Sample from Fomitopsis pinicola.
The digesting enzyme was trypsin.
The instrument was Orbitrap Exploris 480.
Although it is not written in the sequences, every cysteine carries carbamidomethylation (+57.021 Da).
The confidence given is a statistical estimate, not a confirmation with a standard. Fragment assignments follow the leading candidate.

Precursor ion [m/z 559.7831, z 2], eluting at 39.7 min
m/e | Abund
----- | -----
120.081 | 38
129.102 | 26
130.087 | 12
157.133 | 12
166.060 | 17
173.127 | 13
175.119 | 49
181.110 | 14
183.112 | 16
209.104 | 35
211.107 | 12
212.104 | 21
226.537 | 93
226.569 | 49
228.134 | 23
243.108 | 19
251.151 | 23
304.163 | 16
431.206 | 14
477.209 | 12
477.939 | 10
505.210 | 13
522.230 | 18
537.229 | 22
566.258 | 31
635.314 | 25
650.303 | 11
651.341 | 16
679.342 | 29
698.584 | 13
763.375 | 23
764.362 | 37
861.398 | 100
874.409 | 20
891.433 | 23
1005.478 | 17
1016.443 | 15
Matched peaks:
175.119	y1
304.163	y2
522.230	y3
635.314	y4
763.375	y5
891.433	y6
1005.478	y7
228.134	b2
505.210	y3-NH3
874.409	y6-NH3
211.107	b2-NH3
Candidates:
- LNQQLW[Dioxidation]ER (90%)
Mods: dioxidation on W6; Monoisotopic mass: 1117.5516 Da; Error: +0.0 ppm; Backbone bonds with an ion: 7 of 7; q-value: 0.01; Neutral mass: 1117.552 Da; Stretches of unproven order: none